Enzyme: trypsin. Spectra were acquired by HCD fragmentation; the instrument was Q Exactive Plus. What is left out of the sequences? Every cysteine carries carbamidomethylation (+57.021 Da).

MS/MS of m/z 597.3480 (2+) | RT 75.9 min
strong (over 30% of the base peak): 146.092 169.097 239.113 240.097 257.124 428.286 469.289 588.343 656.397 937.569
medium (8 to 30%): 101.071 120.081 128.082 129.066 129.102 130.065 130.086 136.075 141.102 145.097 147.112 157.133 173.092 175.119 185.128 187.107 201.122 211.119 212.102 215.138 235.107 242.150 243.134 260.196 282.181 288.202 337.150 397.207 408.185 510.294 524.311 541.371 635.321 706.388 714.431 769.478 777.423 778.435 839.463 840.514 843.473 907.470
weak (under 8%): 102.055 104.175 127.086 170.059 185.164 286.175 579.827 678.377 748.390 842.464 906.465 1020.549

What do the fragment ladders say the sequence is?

In neutral form, the 2+ precursor at m/z 597.3480 has a mass of 1192.681 Da.

y series | from C-terminus | start H2O + H+ (19.018):
y1 147.112: +128.094 = K
y2 260.196: +113.084 = L/I
y4 428.286: +168.090 = perhaps A + P (order unknown)
y5 541.371: +113.085 = L/I
y6 656.397: +115.026 = D
y7 769.478: +113.081 = L/I
y8 840.514: +71.036 = A
y9 937.569: +97.055 = P
Going from the last y ion to the whole peptide (MH+): 256.12 = perhaps Q + Q

Putting the steps together: (256.12 Da)PALDL(168.090 Da)LK. This is not a full sequence. Leu and Ile weigh the same, so both are written L.

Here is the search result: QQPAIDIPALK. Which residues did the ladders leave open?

256.12 Da is QQ, whose residues add up to 256.117.
168.090 Da is PA, whose residues add up to 168.090.
The peptide's calculated mass is 1192.682 Da.

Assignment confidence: confident, 99%
Annotated peaks:
- a1, 101.07
- y1-18, 129.10
- y1-17, 130.09
- int(PA-28), 141.10
- y1, 147.11
- int(AI-28), 157.13
- int(PA), 169.10
- int(AI), 185.13
- b2-18, 239.11
- b2-17, 240.10
- b2, 257.12
- y2, 260.20
- int(PAI), 282.18
- b3-17, 337.15
- int(PAID), 397.21
- b4-17, 408.19
- y4, 428.29
- y9^2+, 469.29
- int(PAIDI), 510.29
- y10-18^2+, 524.31
- y5, 541.37
- p-18^2+, 588.34
- y6, 656.40
- b7-18, 748.39
- y7, 769.48
- y8, 840.51
- y9, 937.57